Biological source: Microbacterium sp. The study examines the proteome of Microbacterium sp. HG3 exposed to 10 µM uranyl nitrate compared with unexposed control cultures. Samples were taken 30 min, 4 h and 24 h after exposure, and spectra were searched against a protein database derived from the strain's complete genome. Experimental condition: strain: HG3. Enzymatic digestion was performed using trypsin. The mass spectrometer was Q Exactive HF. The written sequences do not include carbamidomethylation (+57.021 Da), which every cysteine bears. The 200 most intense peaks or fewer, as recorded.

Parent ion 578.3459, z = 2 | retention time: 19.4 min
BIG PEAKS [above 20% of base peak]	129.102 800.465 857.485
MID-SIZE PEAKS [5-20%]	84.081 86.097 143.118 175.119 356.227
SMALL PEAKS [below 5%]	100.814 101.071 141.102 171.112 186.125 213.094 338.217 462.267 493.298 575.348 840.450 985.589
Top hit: GLKGPQITVSR (very high)
Modified residues: none; Error: +0.1 ppm; Protein match: Transcription termination factor NusA (nusA, A0ACD4B228); Location: 170-180; Measured neutral mass: 1154.677 Da
Annotation:
84.081 K-17 immonium
86.097 L/I immonium
101.071 Q immonium
143.118 a2
171.112 b2
175.119 y1
186.125 int. KG
338.217 b4-18
356.227 b4
462.267 y4
493.298 y9^2
575.348 y5
800.465 y7
840.450 y8-17
857.485 y8
985.589 y9